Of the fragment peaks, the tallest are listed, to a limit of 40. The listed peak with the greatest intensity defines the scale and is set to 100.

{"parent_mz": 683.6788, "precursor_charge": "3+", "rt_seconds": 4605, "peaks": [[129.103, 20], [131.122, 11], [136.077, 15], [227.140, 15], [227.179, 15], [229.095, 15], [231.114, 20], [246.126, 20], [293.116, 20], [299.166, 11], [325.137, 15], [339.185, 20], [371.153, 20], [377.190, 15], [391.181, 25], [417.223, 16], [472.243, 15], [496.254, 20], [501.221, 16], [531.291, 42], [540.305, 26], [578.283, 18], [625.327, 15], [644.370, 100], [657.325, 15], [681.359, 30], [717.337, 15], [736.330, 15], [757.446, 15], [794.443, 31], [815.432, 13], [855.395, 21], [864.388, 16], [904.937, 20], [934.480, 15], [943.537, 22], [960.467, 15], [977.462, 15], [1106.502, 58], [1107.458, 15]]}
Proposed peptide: LEGAEKGYEEWLLNEIR
Conf.: 90%
Explained intensity: 31%
Bonds covered: 5 of 16
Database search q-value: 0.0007
Neutral mass: 2048.015 Da
Explained peaks: 136.077 (imm Y) | 531.291 (y4+) | 644.370 (y5+) | 757.446 (y6+) | 943.537 (y7+) | 977.462 (b9+) | 1106.502 (b10+)

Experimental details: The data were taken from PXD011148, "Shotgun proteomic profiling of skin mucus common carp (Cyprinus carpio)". Source organism: Cyprinus carpio. The study examines how common carp skin mucus proteins change after exposure to the ciliate parasite Ichthyophthirius multifiliis. Fish were exposed by cohabitation with naturally infected gourami, and their skin mucus was sampled at 1 and 9 days post-exposure, alongside non-exposed controls (3 fish per group). The digestion used trypsin. The instrument used was TripleTOF 5600.